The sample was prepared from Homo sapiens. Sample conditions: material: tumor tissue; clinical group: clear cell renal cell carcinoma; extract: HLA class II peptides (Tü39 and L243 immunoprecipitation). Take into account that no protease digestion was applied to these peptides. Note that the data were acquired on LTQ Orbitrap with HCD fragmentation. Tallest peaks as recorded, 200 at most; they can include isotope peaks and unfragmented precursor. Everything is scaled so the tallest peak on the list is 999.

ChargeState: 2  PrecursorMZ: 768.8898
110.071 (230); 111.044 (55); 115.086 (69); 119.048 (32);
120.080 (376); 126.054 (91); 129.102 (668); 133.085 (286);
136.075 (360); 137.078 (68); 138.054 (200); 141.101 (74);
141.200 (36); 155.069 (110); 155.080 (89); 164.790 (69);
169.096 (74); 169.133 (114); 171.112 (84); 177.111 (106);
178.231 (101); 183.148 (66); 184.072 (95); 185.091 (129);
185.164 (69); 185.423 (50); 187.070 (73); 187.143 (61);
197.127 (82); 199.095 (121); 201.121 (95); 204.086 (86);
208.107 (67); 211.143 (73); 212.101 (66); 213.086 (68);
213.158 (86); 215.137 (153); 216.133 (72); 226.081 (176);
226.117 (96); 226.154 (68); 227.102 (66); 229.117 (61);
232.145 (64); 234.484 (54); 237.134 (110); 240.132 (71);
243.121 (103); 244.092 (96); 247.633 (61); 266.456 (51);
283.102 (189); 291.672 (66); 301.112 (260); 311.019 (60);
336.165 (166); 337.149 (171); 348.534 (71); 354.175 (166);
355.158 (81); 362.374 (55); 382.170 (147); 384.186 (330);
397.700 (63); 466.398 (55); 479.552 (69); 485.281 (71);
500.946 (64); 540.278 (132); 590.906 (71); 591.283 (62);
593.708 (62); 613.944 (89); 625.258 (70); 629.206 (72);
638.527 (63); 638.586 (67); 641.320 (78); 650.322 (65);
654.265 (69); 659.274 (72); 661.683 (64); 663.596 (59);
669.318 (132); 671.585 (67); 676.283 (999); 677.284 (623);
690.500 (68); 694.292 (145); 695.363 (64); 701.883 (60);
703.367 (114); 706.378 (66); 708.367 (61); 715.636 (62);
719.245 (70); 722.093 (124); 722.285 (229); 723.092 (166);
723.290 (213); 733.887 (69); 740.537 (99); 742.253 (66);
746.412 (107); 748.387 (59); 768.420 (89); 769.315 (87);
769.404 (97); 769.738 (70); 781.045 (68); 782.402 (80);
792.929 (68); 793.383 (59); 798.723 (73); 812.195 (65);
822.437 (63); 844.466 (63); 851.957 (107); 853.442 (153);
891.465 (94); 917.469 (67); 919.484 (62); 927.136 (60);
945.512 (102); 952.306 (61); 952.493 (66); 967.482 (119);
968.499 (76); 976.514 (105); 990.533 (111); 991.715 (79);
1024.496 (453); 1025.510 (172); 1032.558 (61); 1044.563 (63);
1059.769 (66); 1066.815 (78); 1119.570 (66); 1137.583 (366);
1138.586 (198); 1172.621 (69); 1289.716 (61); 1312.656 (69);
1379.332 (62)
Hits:
  ENGVLGNALEGVHVE, 99%
Modifications: none; Elemental formula: C65H105N19O24; Calculated monoisotopic mass: 1535.7580 Da; Explained intensity: 20%; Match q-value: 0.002; From protein: Nuclear autoantigenic sperm protein (NASP, P49321); Position in protein: 102-116
Annotated peaks: 110.071: immonium H, 226.081: b2-H2O+, 229.117: y2-H2O+, 244.092: b2+, 283.102: b3-H2O+, 301.112: b3+, 382.170: b4-H2O+, 384.186: y3+, 540.278: y5+, 669.318: y6+, 695.363: b14++, 782.402: y7+, 853.442: y8+, 967.482: y9+, 1024.496: y10+, 1119.570: y11-H2O+, 1137.583: y11+, 1138.586: y11+ 13C